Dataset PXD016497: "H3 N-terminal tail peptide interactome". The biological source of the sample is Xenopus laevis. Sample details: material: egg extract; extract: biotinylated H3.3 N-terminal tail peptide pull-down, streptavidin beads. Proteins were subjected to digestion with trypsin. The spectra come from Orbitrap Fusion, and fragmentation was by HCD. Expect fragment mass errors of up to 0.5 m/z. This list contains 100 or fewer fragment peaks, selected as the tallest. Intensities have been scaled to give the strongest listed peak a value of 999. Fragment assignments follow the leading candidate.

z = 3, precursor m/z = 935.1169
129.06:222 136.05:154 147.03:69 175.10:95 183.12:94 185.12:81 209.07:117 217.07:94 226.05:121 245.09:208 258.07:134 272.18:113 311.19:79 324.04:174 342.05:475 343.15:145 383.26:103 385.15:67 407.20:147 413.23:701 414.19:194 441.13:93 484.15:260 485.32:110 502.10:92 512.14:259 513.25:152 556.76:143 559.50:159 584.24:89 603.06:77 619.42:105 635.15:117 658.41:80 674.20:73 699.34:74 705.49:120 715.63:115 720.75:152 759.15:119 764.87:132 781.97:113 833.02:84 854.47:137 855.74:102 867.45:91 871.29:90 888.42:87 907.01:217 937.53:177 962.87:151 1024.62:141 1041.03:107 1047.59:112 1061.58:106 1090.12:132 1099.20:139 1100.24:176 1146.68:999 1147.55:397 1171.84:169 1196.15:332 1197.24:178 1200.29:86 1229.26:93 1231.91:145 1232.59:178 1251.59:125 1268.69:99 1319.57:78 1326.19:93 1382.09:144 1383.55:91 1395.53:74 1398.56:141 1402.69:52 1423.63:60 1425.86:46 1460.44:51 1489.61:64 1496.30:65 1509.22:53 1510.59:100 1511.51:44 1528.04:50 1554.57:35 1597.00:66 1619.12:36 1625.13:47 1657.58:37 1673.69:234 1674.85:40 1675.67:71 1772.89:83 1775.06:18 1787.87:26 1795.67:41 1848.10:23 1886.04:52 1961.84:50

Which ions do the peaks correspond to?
[(129.06, "y1-H2O+"), (136.05, "immonium Y"), (147.03, "y1+"), (258.07, "y2-H2O+"), (324.04, "b3-H2O+"), (342.05, "b3+"), (385.15, "a4+"), (407.20, "y3+"), (413.23, "b4+"), (414.19, "b4+ iso1"), (484.15, "a5+"), (512.14, "b5+"), (635.15, "y5+"), (699.34, "y11++"), (764.87, "y19+++"), (937.53, "y15++"), (1024.62, "y17++"), (1146.68, "y19++"), (1196.15, "y20++"), (1231.91, "y21++"), (1251.59, "y10-NH3+"), (1510.59, "y12+"), (1511.51, "y12+ iso1"), (1673.69, "y13+"), (1674.85, "y13+ iso1"), (1772.89, "y14+")]

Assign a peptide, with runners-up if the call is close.
GFHAVPFSSTVYIEQSDFREVMEK
Posterior probability: 98%
Lower-ranked matches: none close